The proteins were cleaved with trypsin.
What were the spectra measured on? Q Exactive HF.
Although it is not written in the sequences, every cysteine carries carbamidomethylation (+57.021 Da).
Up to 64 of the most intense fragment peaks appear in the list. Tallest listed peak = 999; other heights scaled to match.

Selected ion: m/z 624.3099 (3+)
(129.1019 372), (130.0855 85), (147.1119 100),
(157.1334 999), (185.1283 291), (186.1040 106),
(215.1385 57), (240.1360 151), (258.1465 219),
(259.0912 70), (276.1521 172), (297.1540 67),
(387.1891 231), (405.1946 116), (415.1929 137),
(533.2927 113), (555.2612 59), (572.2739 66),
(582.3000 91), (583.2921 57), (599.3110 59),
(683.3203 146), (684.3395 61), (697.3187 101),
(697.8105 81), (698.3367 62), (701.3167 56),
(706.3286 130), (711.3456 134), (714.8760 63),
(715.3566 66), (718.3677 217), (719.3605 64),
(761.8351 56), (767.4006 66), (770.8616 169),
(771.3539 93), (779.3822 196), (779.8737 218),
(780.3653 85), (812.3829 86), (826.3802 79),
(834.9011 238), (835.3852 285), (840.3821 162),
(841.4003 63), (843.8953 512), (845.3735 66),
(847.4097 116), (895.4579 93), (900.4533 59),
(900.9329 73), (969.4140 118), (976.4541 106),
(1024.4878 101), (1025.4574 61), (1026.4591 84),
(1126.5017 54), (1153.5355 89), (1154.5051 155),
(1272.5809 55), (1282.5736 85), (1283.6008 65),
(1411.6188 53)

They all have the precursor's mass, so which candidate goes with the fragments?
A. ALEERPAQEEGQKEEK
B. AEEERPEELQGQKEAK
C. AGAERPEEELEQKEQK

Select A (ALEERPAQEEGQKEEK).

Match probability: 0.99
Assigned peaks:
129.1019,y1-H2O
130.0855,y1-NH3
147.1119,y1
157.1334,a2
185.1283,b2
258.1465,y2-H2O
259.0912,internal-EE
276.1521,y2
297.1540,internal-PAQ
387.1891,y3-H2O
405.1946,y3
415.1929,internal-EER
533.2927,y4
599.3110,b5
718.3677,y6
767.4006,b7
770.8616,y13-NH3(2+)
779.3822,y13(2+)
834.9011,y14-H2O(2+)
835.3852,y14-NH3(2+)
843.8953,y14(2+)
847.4097,y7
895.4579,b8
976.4541,y8
1024.4878,b9
1153.5355,b10